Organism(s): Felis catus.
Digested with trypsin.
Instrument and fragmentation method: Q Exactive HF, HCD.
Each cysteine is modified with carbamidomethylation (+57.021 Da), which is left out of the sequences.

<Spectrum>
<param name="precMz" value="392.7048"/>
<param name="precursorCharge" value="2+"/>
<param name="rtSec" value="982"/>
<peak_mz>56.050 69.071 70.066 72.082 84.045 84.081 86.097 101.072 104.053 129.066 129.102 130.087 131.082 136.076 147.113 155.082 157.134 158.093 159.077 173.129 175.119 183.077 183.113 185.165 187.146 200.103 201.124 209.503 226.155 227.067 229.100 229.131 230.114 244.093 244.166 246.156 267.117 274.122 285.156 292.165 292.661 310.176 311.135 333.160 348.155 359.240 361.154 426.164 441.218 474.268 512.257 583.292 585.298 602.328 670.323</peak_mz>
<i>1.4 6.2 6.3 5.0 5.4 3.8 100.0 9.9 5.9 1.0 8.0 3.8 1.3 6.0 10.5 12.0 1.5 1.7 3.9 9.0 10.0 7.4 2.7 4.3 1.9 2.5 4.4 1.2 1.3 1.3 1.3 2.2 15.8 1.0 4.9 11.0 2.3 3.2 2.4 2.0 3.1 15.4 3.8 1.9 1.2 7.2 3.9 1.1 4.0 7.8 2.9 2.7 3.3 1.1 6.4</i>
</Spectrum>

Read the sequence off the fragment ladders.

The precursor, m/z 392.7048 with charge state 2+, has neutral mass 783.395 Da.

y fragments, read from the C-terminus, starting with one water and one proton (19.018):
y1 175.119: +156.101 = R
y2 246.156: +71.037 = A
y3 359.240: +113.084 = L/I
y4 474.268: +115.028 = D
y5 602.328: +128.060 = Q
Last y ion to MH+: 182.07 = an open gap

b series, N-terminal end first, starting from the mass of a proton (1.007):
b(n) 183.077: +182.070 = an open gap
b(n) 311.135: +128.058 = Q
b(n) 426.164: +115.029 = D
Gap between the last b ion and the whole peptide (MH+, less water): 340.23 = an open gap

These singly charged ions give only part of the sequence: (182.070 Da)QDLAR. Each L may be isoleucine.

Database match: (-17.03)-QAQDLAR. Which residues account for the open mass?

The gap of 182.070 is (-17.03)-QA, calculated 182.069.
Peptide mass: 783.388 Da (calculated).

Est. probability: 99%
Assignments: imm. L/I = 86.097, a2 = 155.082, y2 = 246.156, y1 = 175.119, imm. Q = 101.072, y4 = 474.268, b2 = 183.077, y3 = 359.240, a1 = 84.045, b3 = 311.135, y5-NH3 = 585.298, y5-H2O²⁺ = 292.661, int(AQ) = 200.103, y2-NH3 = 229.131, y1-NH3 = 158.093, b4 = 426.164, y5 = 602.328, int(QD) = 244.093
Probably mixed in: ISAAMYK (2+, m/z 392.21): y1 = 147.113, b2 = 201.124, y2 = 310.176, y3 = 441.218, y4 = 512.257, y5 = 583.292, y6 = 670.323